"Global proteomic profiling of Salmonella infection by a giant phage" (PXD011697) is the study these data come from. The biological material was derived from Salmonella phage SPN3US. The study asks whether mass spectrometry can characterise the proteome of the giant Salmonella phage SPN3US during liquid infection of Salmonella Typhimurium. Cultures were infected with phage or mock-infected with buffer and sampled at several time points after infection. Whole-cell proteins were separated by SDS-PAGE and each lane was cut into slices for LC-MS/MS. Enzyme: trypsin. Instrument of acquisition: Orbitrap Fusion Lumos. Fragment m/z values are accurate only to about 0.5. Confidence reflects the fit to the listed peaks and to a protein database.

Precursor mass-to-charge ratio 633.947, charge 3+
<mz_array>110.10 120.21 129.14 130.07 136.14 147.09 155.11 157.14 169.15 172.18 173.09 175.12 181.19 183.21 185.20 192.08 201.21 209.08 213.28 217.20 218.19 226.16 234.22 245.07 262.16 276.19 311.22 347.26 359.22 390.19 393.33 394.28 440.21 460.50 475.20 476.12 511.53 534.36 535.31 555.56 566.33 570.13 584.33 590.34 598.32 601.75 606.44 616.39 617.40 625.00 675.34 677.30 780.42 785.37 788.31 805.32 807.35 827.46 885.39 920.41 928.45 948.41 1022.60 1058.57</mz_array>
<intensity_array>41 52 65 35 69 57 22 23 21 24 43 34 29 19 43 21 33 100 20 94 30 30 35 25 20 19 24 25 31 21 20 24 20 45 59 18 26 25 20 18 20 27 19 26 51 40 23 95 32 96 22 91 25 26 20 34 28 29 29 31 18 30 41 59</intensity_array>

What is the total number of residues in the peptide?
16 residues long.

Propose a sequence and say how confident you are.
#1 ISNEHGFYFQSDNGER: 99%

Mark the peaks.
  175.12 y1
  181.19 y3²⁺
  475.20 y4
  590.34 y5
  677.30 y6
  805.32 y7
  201.21 b2
  785.37 b7
  393.33 b7²⁺
  948.41 b8
  157.14 y1-H2O
  788.31 y7-NH3
  183.21 b2-H2O
  173.09 a2
  110.10 imm. H
  120.21 imm. F
  136.14 imm. Y
  476.12 y4 isotope